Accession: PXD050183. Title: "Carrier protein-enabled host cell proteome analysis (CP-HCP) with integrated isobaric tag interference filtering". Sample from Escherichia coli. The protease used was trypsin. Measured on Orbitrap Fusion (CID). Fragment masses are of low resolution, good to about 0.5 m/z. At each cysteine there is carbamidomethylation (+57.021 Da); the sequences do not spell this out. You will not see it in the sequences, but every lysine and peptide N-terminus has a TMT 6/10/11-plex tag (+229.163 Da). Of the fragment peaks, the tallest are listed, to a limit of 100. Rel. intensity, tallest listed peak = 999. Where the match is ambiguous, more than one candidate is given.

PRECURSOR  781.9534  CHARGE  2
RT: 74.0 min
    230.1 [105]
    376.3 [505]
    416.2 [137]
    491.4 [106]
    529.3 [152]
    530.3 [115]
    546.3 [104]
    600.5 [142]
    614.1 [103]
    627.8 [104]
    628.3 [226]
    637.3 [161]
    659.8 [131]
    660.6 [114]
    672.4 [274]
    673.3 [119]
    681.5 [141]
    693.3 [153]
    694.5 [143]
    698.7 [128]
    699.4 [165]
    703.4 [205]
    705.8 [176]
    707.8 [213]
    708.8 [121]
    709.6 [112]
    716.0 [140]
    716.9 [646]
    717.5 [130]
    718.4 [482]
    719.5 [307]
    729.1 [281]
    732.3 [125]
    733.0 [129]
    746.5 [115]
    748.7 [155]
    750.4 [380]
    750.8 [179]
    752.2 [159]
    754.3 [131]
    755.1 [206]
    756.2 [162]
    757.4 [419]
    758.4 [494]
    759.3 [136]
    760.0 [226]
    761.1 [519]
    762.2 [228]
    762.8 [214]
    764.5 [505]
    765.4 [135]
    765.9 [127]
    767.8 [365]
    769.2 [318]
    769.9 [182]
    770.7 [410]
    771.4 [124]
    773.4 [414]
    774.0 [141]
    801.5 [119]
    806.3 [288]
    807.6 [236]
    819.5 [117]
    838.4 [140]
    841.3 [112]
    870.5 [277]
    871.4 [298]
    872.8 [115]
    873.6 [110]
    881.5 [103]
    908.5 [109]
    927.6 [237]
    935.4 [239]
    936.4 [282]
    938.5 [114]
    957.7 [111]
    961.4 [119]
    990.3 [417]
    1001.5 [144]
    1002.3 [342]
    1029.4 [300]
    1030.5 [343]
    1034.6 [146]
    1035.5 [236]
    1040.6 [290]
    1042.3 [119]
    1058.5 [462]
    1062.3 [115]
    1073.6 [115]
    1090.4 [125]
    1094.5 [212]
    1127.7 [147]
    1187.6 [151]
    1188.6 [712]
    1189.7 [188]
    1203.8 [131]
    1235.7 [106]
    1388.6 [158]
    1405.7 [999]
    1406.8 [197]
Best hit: GELVELMADK
Assignment confidence: strong, 90%
Monoisotopic mass: 1561.8791 Da; Share of listed intensity explained: 15%; Backbone bonds with an ion: 8 of 9; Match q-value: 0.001; Protein's organism: Escherichia coli; Precursor neutral mass: 1561.892 Da
Explained peaks: 376.3 [y1] | 416.2 [b2] | 491.4 [y2] | 529.3 [b3] | 628.3 [b4] | 693.3 [y4] | 757.4 [b5] | 773.4 [prec-H2O^2] | 806.3 [y5] | 870.5 [b6] | 935.4 [y6] | 1001.5 [b7] | 1034.6 [y7] | 1187.6 [b9]